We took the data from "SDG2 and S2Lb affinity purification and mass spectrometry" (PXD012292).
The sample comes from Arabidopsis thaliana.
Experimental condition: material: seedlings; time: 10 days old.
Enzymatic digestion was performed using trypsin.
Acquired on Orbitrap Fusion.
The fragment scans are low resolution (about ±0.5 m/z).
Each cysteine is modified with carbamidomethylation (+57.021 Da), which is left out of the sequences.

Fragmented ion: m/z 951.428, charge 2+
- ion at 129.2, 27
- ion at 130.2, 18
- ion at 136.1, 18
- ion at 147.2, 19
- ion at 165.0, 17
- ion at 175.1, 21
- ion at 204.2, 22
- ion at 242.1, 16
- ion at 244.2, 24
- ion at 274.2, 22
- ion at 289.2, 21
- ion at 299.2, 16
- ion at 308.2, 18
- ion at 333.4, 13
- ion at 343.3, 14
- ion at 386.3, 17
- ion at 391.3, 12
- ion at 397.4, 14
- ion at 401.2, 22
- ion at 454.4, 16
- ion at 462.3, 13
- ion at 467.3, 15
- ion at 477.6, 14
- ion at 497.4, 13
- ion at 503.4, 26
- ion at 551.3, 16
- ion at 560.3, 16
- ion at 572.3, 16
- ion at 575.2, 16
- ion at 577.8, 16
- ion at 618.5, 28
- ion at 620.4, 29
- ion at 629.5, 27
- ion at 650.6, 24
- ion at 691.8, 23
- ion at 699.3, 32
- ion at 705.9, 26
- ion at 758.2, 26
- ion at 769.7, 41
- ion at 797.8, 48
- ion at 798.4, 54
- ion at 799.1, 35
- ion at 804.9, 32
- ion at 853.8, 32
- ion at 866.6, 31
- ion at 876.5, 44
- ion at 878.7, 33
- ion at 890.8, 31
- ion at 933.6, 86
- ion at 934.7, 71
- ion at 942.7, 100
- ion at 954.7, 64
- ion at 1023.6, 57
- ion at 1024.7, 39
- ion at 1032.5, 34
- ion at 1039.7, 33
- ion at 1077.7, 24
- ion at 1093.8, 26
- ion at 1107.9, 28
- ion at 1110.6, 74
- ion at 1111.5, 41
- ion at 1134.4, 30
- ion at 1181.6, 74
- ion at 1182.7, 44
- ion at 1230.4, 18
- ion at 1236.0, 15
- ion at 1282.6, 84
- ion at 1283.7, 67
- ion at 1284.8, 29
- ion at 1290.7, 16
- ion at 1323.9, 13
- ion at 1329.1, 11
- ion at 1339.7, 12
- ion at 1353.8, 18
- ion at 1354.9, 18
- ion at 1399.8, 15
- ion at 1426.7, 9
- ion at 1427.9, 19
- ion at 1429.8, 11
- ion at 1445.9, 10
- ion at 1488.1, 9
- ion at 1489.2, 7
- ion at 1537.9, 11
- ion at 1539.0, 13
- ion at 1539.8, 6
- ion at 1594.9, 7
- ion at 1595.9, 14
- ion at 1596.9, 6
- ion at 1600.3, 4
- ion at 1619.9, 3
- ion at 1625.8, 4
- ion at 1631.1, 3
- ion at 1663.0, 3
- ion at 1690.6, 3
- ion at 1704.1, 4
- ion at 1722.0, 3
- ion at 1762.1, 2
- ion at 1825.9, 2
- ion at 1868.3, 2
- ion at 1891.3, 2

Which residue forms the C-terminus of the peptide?
Arginine, symbol R.

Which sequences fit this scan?
1. FCGPSATASGGGSFDTLNR | 99%

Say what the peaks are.
942.7 (precursor-H2O(2+)); 1282.6 (y13); 1181.6 (y12); 1110.6 (y11); 1283.7 (y13 isotope); 1023.6 (y10); 797.8 (y17(2+)); 1182.7 (y12 isotope); 769.7 (y16(2+)); 1111.5 (y11 isotope); 1024.7 (y10 isotope); 1032.5 (b12-H2O); 620.4 (b6); 618.5 (y5); 503.4 (y4); 289.2 (y2); 175.1 (y1); 1354.9 (y14 isotope); 1353.8 (y14); 308.2 (b2); 1399.8 (b15); 462.3 (b4); 1537.9 (y16); 1594.9 (y17)

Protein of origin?
Serine/threonine-protein kinase TOR (TOR, Q9FR53), residues 25 to 43; the same sequence is also encoded elsewhere (other genes: 2).

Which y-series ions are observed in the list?
y1, y2, y4, y5, y10, y11, y12, y13, y14, y16 and y17.

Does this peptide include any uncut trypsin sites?
Zero missed sites.

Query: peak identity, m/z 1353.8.
The ion at m/z 1353.8 is y14, corresponding to the last 14 residues (ATASGGGSFDTLNR), charge 1+.